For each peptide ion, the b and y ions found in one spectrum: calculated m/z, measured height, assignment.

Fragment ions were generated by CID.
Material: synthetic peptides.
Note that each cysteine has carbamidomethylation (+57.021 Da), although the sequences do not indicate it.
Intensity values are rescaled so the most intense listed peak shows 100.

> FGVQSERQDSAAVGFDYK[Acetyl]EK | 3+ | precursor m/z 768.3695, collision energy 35
- 276.155 = 2 y2
- 304.166 = 2 b3
- 432.224 = 3 b4
- 436.213 = 2 y6^2+
- 446.261 = 3 y3
- 464.724 = 1 y7^2+
- 466.733 = 1 b8^2+
- 514.258 = 6 y8^2+
- 519.256 = 1 b5
- 524.246 = 3 b9^2+
- 549.777 = 2 y9^2+
- 567.762 = 5 b10^2+
- 585.295 = 6 y10^2+
- 603.281 = 14 b11^2+
- 609.324 = 9 y4
- 628.812 = 2 y11^2+
- 638.799 = 41 b12^2+
- 648.299 = 3 b6
- 686.325 = 2 y12^2+
- 688.334 = 47 b13^2+
- 716.844 = 25 b14^2+
- 724.351 = 21 y5
- 750.354 = 28 y13^2+
- 790.379 = 10 b15^2+
- 804.400 = 2 b7
- 828.405 = 3 y14^2+
- 847.892 = 9 b16^2+
- 871.420 = 32 y6
- 892.926 = 2 y15^2+
- 928.441 = 100 y7
- 929.424 = 31 b17^2+
- 932.458 = 3 b8
- 936.442 = 7 y16^2+
- 1000.471 = 6 y17^2+
- 1014.477 = 10 b18^2+
- 1027.510 = 23 y8
- 1047.485 = 4 b9
- 1050.006 = 2 y18^2+
- 1078.998 = 10 b19^2+
- 1098.547 = 8 y9
- 1134.517 = 3 b10
- 1169.584 = 3 y10
- 1205.555 = 3 b11
- 1256.616 = 1 y11
- 1276.592 = 6 b12

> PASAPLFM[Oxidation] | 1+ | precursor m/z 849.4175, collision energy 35
- 313.122 = 13 y2
- 327.166 = 2 b4
- 426.206 = 2 y3
- 523.258 = 100 y4
- 537.303 = 6 b6
- 594.296 = 12 y5
- 681.328 = 5 y6
- 684.372 = 37 b7
- 752.365 = 1 y7

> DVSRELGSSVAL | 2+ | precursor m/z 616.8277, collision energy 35
- 203.139 = 14 y2
- 302.135 = 2 b3
- 389.239 = 7 y4
- 458.236 = 4 b4
- 466.228 = 3 b9^2+
- 476.271 = 4 y5
- 509.780 = 3 y10^2+
- 515.762 = 28 b10^2+
- 533.293 = 24 y6
- 551.280 = 100 b11^2+
- 559.314 = 1 y11^2+
- 587.278 = 4 b5
- 646.377 = 2 y7
- 700.362 = 20 b6
- 757.384 = 7 b7
- 844.416 = 16 b8
- 931.521 = 10 y9
- 1018.553 = 3 y10
- 1030.516 = 40 b10
- 1101.553 = 5 b11

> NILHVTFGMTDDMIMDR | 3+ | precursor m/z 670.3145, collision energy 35
- 290.146 = 16 y2
- 341.218 = 8 b3
- 421.186 = 100 y3
- 448.186 = 8 y7^2+
- 478.277 = 12 b4
- 498.710 = 40 y8^2+
- 507.265 = 28 b9^2+
- 534.270 = 88 y4
- 557.789 = 56 b10^2+
- 564.230 = 24 y9^2+
- 577.346 = 60 b5
- 592.741 = 24 y10^2+
- 615.303 = 52 b11^2+
- 665.311 = 16 y5
- 678.393 = 24 b6
- 716.799 = 20 y12^2+
- 738.336 = 76 b13^2+
- 780.338 = 56 y6
- 794.879 = 88 b14^2+
- 825.462 = 28 b7
- 860.399 = 24 b15^2+
- 882.483 = 52 b8
- 891.405 = 40 y15^2+
- 895.365 = 64 y7
- 917.912 = 24 b16^2+
- 947.947 = 4 y16^2+
- 996.412 = 40 y8
- 1013.524 = 36 b9
- 1184.474 = 8 y10

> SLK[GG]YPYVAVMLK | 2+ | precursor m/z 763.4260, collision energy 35
- 391.237 = 5 y3
- 443.261 = 49 b3
- 490.306 = 3 y4
- 518.777 = 2 b8^2+
- 561.343 = 8 y5
- 606.325 = 37 b4
- 660.411 = 4 y6
- 663.368 = 100 y10^2+
- 690.373 = 1 b11^2+
- 703.377 = 1 b5
- 719.910 = 4 y11^2+
- 823.475 = 2 y7
- 866.441 = 1 b6
- 920.527 = 85 y8
- 965.509 = 3 b7
- 1036.546 = 2 b8
- 1083.591 = 85 y9
- 1135.615 = 4 b9
- 1266.655 = 2 b10
- 1325.729 = 3 y10
- 1379.739 = 3 b11

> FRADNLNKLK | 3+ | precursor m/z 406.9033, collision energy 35
- 147.113 = 16 y1
- 245.624 = 6 b4^2+
- 251.671 = 4 y4^2+
- 260.197 = 41 y2
- 302.646 = 14 b5^2+
- 304.177 = 9 b2
- 359.188 = 92 b6^2+
- 365.235 = 23 y6^2+
- 375.214 = 13 b3
- 388.292 = 100 y3
- 422.748 = 6 y7^2+
- 458.267 = 4 y8^2+
- 480.257 = 62 b8^2+
- 490.241 = 24 b4
- 502.335 = 33 y4
- 536.317 = 22 y9^2+
- 604.284 = 10 b5
- 615.419 = 1 y5
- 717.368 = 5 b6

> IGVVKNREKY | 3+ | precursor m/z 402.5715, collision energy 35
- 171.113 = 4 b2
- 182.081 = 1 y1
- 270.181 = 2 b3
- 310.176 = 1 y2
- 355.185 = 2 y5^2+
- 384.248 = 5 b7^2+
- 419.233 = 6 y6^2+
- 448.769 = 1 b8^2+
- 468.767 = 15 y7^2+
- 512.817 = 7 b9^2+
- 518.301 = 29 y8^2+
- 546.812 = 100 y9^2+
- 709.363 = 1 y5